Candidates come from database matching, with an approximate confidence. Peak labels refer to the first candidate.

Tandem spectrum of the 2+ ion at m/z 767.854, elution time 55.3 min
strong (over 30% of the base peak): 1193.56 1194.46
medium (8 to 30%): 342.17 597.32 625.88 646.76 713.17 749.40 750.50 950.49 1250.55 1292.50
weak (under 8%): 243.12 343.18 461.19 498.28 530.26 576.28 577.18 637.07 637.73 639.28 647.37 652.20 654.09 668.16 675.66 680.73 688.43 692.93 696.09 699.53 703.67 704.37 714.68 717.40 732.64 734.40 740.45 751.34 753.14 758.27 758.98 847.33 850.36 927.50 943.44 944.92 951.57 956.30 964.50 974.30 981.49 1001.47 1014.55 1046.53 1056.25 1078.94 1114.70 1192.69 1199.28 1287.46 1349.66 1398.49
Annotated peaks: 461.19 (y4), 734.40 (y6), 981.49 (y8), 1193.56 (y10), 597.32 (y10^2), 1292.50 (y11), 646.76 (y11^2), 243.12 (b2), 342.17 (b3), 1287.46 (b11), 717.40 (y6-17), 964.50 (y8-17), 943.44 (b8-18), 758.98 (parent-18^2), 1194.46 (y10 iso1)
ID: (cam)-GQVPDSC(cam)C(cam)INVTK
ID confidence: weak, 40%
Competing matches: another sequence or form [weak, 60%]
Neutral mass: 1533.693 Da

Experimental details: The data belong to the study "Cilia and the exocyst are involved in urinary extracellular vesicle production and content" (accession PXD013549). Sample source (organism): Canis lupus familiaris. Cleaved with trypsin. Analysis was carried out on LTQ Orbitrap Elite. Fragment m/z values are accurate only to about 0.5.